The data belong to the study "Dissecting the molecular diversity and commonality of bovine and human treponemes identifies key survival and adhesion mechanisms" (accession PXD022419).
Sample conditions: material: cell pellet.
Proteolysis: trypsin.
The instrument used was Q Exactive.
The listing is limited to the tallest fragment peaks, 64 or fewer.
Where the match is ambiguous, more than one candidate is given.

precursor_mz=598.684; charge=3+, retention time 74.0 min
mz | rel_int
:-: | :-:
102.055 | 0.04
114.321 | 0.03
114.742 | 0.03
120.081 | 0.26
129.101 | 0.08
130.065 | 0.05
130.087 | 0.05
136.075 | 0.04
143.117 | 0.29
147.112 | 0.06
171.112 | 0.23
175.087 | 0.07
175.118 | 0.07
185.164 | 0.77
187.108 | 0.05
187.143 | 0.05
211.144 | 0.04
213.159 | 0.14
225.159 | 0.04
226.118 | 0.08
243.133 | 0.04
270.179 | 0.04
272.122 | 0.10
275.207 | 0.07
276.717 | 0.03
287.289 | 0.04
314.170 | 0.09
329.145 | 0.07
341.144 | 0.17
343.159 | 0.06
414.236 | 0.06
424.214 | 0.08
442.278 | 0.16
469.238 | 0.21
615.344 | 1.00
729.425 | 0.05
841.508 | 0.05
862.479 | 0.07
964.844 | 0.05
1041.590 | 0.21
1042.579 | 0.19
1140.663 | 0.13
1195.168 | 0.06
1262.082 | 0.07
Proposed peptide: IVGIGDVVAELLPQDKK
ID confidence: confident
Lower-ranked matches: none close
Elemental formula: C81H140N20O25; Calculated monoisotopic mass: 1793.0299 Da; Share of listed intensity explained: 72%; Backbone bonds with an ion: 8 of 16; Source protein: P-type Cu(+) transporter (HMPREF9195_02061, A0AA87TE69); Neutral mass: 1793.030 Da; Stretches of unproven order: I1-V2, I4-V7, A9-E10, P13-D15
Marked peaks: 102.055: imm E; 129.101: y1-H2O; 130.087: y1-NH3; 143.117: int. GI-CO; 147.112: y1; 171.112: int. GI; 185.164: a2; 187.108: y3-NH3++; 211.144: int. LP; 213.159: b2; 226.118: int. PQ; 243.133: int. EL; 270.179: b3; 272.122: int. GDV; 275.207: y2; 314.170: int. DVV; 341.144: int. PQD; 343.159: int. GIGD; 469.238: int. PQDK; 615.344: y5; 841.508: y7; 1041.590: y9; 1140.663: y10